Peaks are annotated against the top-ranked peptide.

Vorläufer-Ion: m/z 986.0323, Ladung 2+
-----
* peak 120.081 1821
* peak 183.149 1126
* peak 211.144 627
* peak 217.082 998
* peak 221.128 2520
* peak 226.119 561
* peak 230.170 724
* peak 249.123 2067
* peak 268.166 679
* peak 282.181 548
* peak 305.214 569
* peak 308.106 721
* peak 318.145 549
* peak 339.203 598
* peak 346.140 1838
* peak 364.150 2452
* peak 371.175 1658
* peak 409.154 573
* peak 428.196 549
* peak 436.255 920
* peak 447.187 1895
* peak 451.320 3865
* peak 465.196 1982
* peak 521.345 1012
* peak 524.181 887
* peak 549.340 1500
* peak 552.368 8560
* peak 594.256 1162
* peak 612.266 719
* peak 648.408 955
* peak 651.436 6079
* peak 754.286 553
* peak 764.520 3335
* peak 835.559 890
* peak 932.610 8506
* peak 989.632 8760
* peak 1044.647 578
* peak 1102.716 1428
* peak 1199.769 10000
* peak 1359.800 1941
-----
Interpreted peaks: [(451.320, "y1+ +K(+304.21)"), (552.368, "y2+ +T"), (651.436, "y3+ +V"), (764.520, "y4+ +L"), (835.559, "y5+ +A"), (932.610, "y6+ +P"), (989.632, "y7+ +G"), (1102.716, "y8+ +L"), (1199.769, "y9+ +P"), (1359.800, "y10+ +C(+57.02)"), (249.123, "b2+ +TF"), (364.150, "b3+ +D"), (465.196, "b4+ +T"), (612.266, "b5+ +F"), (346.140, "b3-H2O+"), (447.187, "b4-H2O+"), (594.256, "b5-H2O+"), (754.286, "b6-H2O+"), (221.128, "a2+"), (183.149, "int(PL-CO)"), (211.144, "int(PL)"), (217.082, "int(DT)"), (226.119, "int(GPA)"), (268.166, "int(PLG)"), (282.181, "int(PAL)"), (308.106, "int(FC(+57.02))"), (339.203, "int(LGPA)"), (371.175, "int(C(+57.02)PL)"), (409.154, "int(TFC(+57.02))"), (428.196, "int(C(+57.02)PLG)"), (436.255, "int(PLGPA)"), (524.181, "int(DTFC(+57.02))"), (549.340, "int(PLGPAL)"), (120.081, "F immonium"), (305.214, "whole tag")]
Possible identities:
* TFDTFC(+57.02)PLGPALVTK(+304.21), probability 0.99
Monoisotopic mass: 1970.0508 Da | Share of listed intensity explained: 96% | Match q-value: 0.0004 | Taxon: Rattus norvegicus | Order not shown by the fragments: T1-F2

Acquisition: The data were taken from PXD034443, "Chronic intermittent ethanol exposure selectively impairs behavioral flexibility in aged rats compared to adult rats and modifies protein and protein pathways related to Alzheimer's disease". Taxon: Rattus norvegicus. Protein digestion was performed with trypsin. Instrument used: Q Exactive HF.